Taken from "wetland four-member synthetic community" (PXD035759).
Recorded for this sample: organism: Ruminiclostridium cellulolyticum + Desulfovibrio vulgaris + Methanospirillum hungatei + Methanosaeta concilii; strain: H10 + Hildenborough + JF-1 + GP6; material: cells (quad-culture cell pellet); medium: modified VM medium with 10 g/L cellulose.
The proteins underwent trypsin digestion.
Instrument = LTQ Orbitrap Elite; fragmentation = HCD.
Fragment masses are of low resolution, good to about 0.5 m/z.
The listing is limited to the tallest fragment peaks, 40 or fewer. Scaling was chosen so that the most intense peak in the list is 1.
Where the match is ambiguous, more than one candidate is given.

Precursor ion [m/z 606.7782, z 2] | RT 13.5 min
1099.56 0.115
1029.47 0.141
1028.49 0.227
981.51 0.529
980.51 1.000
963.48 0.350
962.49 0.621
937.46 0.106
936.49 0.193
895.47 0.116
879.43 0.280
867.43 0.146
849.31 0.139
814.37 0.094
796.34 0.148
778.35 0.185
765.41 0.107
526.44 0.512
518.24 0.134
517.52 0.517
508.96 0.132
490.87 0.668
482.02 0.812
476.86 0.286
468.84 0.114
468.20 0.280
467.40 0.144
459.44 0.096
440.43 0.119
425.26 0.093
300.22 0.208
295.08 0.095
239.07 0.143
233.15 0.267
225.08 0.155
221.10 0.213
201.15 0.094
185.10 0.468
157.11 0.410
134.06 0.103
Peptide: LADVNHDNTVD - 0.99
Mods: none | Monoisotopic mass: 1211.5418 Da | Mass error: +0.0 ppm | Intensity explained: 57% | Source protein: cellulase (Ccel_0755, B8I7X6) | Taxon: Ruminiclostridium cellulolyticum | Observed mass: 1211.542 Da | Termini: one end was not made by the enzyme | Stretches of unproven order: N5-D7
Marked peaks: y1+ (134.06); y2+ (233.15); y7+ (814.37); y9+ (1028.49); y10+ (1099.56); b2+ (185.10); b3+ (300.22); b7+ (765.41); b8+ (879.43); b8++ (440.43); b9+ (980.51); b9++ (490.87); y7-H2O+ (796.34); y8-H2O+ (895.47); b9-H2O+ (962.49); a2+ (157.11); b9-H2O+ iso1 (963.48); b9+ iso1 (981.51); y9+ iso1 (1029.47)